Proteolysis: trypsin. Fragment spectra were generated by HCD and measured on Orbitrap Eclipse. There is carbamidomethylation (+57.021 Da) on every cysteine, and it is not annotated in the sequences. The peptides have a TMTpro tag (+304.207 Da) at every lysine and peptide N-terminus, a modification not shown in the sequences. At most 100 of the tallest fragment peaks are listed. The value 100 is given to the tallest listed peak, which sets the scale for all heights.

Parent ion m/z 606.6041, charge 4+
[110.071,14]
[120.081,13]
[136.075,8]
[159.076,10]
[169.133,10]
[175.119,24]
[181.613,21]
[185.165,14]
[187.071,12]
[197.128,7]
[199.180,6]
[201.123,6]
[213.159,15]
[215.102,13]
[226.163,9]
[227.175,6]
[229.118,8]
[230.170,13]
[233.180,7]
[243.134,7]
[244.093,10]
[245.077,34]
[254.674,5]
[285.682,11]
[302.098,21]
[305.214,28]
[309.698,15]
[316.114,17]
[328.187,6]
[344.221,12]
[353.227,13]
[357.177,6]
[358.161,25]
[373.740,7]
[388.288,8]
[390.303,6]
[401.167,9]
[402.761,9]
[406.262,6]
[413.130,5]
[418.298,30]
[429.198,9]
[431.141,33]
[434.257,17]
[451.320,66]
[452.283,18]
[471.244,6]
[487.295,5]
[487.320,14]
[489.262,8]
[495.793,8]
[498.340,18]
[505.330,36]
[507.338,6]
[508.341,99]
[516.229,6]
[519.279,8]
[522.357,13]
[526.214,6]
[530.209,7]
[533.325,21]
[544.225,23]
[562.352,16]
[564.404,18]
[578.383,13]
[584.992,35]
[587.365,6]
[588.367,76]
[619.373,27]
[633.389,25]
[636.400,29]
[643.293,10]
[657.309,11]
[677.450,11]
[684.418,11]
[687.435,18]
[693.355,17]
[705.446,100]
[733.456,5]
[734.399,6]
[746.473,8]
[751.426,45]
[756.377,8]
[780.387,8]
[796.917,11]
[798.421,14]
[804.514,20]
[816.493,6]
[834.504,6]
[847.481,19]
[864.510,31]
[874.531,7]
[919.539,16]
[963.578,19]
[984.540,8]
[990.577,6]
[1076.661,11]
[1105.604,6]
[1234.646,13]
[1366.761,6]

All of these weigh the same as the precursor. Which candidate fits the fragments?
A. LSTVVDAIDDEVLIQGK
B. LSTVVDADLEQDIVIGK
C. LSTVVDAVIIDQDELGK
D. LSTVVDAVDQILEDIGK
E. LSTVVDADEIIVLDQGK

E. Totals of matched b and y ions: 11 for A, 12 for B, 10 for C, 10 for D and 17 for E.

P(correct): 99%
Matched peaks: 705.446 b4 | 508.341 y2 | 588.367 b3-H2O | 451.320 y1 | 751.426 y4 | 505.330 b2 | 245.077 DE internal | 431.141 DADE internal | 864.510 y5 | 418.298 b1 | 636.400 y3 | 305.214 cleaved tag | 619.373 y3-NH3 | 358.161 DEI internal | 302.098 DAD internal | 804.514 b5 | 963.578 y6 | 847.481 y5-NH3 | 687.435 b4-H2O | 316.114 ADE internal | 919.539 b6 | 213.159 IV internal | 185.165 IV-CO internal | 487.320 b2-H2O | 215.102 VD internal | 1234.646 b9 | 578.383 a3 | 187.071 DA internal | 677.450 a4 | 1076.661 y7 | 159.076 DA-CO internal | 244.093 DQ internal | 401.167 VDAD internal | 226.163 y1++ | 429.198 ADEI internal | 229.118 LD internal | 243.134 EI internal | 199.180 II-CO internal | 201.123 TV internal | 990.577 b7 | 1105.604 b8 | 471.244 DEII internal | 390.303 a1 | 227.175 II internal | 328.187 VLD internal | 357.177 LDQ internal | 734.399 y4-NH3 | 254.674 y2++